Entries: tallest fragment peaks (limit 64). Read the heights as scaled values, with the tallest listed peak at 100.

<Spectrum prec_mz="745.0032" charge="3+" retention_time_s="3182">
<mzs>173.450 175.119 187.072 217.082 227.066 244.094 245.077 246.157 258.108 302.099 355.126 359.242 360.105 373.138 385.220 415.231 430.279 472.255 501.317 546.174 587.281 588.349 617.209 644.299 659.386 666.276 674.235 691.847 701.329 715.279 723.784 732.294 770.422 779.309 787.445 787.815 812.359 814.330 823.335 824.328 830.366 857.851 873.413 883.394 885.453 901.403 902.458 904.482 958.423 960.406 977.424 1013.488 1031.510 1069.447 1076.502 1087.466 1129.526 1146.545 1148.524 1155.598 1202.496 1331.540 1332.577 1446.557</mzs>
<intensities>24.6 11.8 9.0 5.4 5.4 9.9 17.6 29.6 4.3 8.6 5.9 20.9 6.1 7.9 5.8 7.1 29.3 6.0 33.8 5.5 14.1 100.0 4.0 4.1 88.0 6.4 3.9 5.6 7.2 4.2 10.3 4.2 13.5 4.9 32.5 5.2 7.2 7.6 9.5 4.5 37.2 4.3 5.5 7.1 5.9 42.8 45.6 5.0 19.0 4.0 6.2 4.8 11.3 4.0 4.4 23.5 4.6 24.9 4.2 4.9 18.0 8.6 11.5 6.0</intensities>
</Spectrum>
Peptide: KSAGAGDGGEAGEDEDQASAAIAR, probability 99%
Chemical formula: C87H141N29O40
Precursor mass error: -0.6 ppm
Share of listed intensity explained: 84%
Cleavages seen: 19 of 23
From protein: PTS system D-glucosamine-specific IIC component (ABID13_005032, A0ABV2G502)
Location: 449-472
Species: Enterocloster citroniae
Peak assignments: 588.349 is y6, 659.386 is y7, 901.403 is b11, 830.366 is b10, 501.317 is y5, 787.445 is y8, 246.157 is y2, 430.279 is y4, 1146.545 is y11, 1087.466 is b13, 359.242 is y3, 958.423 is b12, 1202.496 is b14, 245.077 is internal ED, 587.281 is b7, 770.422 is y8-NH3, 175.119 is y1, 1031.510 is y10, 723.784 is b16++, 244.094 is internal DQ, 823.335 is b18++, 187.072 is internal GE, 1331.540 is b15, 302.099 is internal GED, 373.138 is internal EDQ, 814.330 is b18-H2O++, 701.329 is b9, 812.359 is b10-H2O, 883.394 is b11-H2O, 415.231 is b5, 666.276 is b15++, 360.105 is internal DED, 472.255 is b6, 1446.557 is b16, 355.126 is internal EDQ-H2O, 885.453 is y9-NH3, 385.220 is y8-H2O++, 873.413 is a11, 227.066 is internal ED-H2O, 217.082 is internal ED-CO, 787.815 is b17++, 779.309 is b17-NH3++, 1129.526 is y11-NH3, 857.851 is b19-H2O++, 258.108 is internal GEA, 715.279 is b16-NH3++, 644.299 is b8, 1069.447 is b13-H2O

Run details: The sample: material: cell lysate; treatment: vehicle (DMSO); time: 4 h. Protease: trypsin. Spectrometer: Orbitrap Fusion.